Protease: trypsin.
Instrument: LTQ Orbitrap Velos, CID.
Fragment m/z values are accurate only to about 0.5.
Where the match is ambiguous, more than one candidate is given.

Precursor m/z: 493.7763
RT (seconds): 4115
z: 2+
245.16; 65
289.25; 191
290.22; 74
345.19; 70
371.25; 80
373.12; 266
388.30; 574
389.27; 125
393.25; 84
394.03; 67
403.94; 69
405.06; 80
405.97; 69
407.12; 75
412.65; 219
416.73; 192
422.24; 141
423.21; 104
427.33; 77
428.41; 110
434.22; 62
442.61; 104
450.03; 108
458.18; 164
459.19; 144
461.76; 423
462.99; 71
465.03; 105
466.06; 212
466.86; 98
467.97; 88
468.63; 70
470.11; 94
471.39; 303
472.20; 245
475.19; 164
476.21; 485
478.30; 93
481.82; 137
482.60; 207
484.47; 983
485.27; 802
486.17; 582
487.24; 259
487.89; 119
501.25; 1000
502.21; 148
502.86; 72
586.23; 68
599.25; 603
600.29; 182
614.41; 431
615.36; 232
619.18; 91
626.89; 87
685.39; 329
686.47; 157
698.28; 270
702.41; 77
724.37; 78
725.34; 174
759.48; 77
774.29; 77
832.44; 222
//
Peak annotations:
y2 +NR: 289.25
y3 +V: 388.30
y4 +L: 501.25
y5 +L: 614.41
y6 +A: 685.39
y7 +M[Oxidation]: 832.44
y7(2+): 416.73
b4: 373.12
b6 +LL: 599.25
b7 +V: 698.28
y3-NH3: 371.25
a4: 345.19
a5: 458.18
prec-H2O(2+): 484.47
y3+i: 389.27
y4+i: 502.21
b6+i: 600.29
y5+i: 615.36
y6+i: 686.47
Best candidate: GPM[Oxidation]ALLVNR
P(correct): 99%
Modified residues: oxidation on M3
Calculated mass: 985.5379 Da
Mass error: +0.2 ppm
Bonds covered: 6 of 8
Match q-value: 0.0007
Measured neutral mass: 985.538 Da